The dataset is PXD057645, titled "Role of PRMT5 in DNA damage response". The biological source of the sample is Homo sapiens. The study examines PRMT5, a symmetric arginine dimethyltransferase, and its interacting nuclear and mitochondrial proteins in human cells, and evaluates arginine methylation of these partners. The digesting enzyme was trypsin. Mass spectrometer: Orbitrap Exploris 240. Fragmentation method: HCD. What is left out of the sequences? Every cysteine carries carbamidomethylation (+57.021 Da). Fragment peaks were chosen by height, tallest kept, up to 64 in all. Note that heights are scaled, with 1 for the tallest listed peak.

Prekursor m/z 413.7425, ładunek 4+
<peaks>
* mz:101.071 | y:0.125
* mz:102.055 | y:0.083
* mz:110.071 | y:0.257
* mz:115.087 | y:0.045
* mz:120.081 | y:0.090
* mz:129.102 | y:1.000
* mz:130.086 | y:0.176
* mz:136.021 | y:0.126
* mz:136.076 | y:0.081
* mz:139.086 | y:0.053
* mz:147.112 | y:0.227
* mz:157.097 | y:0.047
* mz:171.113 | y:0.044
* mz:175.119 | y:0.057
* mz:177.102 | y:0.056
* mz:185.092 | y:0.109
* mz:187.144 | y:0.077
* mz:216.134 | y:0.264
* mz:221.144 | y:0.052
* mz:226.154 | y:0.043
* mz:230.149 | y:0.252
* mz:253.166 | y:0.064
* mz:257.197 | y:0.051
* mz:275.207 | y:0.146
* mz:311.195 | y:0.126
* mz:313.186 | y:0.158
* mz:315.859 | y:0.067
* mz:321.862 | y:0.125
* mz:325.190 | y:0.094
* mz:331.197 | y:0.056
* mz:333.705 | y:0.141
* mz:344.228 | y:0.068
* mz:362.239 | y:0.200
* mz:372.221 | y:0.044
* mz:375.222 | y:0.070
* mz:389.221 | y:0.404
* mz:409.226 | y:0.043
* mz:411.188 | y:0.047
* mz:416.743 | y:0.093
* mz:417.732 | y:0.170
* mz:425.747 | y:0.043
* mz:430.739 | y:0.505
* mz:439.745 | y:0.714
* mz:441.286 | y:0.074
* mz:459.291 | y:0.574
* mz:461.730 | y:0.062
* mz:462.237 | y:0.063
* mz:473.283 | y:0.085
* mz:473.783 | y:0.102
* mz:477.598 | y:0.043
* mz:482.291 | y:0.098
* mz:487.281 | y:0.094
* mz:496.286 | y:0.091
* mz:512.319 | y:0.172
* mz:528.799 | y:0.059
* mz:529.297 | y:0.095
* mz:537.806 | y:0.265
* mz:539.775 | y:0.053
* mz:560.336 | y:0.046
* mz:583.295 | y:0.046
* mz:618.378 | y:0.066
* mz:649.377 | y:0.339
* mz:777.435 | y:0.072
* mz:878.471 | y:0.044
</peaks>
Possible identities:
* LRIEHQTITTPSKK, probability 99%
Formula: C72H126N22O22; Monoisotopic mass: 1650.9417 Da; Precursor mass error: -0.5 ppm; Share of listed intensity explained: 73%; Cleavages seen: 10 of 13; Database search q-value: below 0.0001; From protein: Replication factor C subunit 3 (RFC3, P40938); Order not shown by the fragments: L1-E4
Annotated peaks:
129.102,y1-H2O
439.745,b7 2+
459.291,y4
430.739,b7-H2O 2+
389.221,b6 2+
649.377,b5
537.806,b9-H2O 2+
216.134,int. SK
110.071,imm(H)
230.149,y4 2+
147.112,y1
362.239,y3
130.086,y1-NH3
512.319,b4
313.186,int. PSK
275.207,y2
101.071,imm(Q)
185.092,int. PS
325.190,b5 2+
487.281,b8-H2O 2+
496.286,b8 2+
102.055,imm(E)
441.286,y4-H2O
777.435,b6
344.228,y3-H2O
253.166,b2-NH3
331.197,y6 2+
221.144,y4-H2O 2+
257.197,y2-H2O
157.097,int. PS-CO
560.336,y5